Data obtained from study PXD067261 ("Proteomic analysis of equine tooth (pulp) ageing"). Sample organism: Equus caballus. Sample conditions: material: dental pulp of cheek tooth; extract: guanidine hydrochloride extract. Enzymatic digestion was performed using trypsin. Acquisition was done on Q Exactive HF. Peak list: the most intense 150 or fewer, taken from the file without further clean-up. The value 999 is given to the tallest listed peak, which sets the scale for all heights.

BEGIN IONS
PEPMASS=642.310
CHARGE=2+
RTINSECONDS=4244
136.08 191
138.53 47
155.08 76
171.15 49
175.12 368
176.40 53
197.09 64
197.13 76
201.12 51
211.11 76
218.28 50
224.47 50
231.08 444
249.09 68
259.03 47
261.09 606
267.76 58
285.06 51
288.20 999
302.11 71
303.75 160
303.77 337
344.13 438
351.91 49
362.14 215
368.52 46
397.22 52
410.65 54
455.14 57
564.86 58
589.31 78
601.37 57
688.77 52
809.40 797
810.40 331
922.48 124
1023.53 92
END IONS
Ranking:
  [Acetyl]-AM[Oxidation]TLGYWDIR, near certain
Modifications: acetylation on the N-terminus and oxidation on M2 | Calculated mass: 1282.6016 Da | Share of listed intensity explained: 75% | Bond coverage: 6 of 9 | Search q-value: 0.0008 | Observed mass: 1282.605 Da
Fragment annotation:
136.08: immonium Y
175.12: y1+
197.09: b2-CH4SO+
231.08: int M[Oxidation]T-H2O
249.09: int M[Oxidation]T
261.09: b2+
288.20: y2+
302.11: int WD
344.13: b3-H2O+
362.14: b3+
589.31: y4+
809.40: y6+
810.40: y6+ iso1
922.48: y7+
1023.53: y8+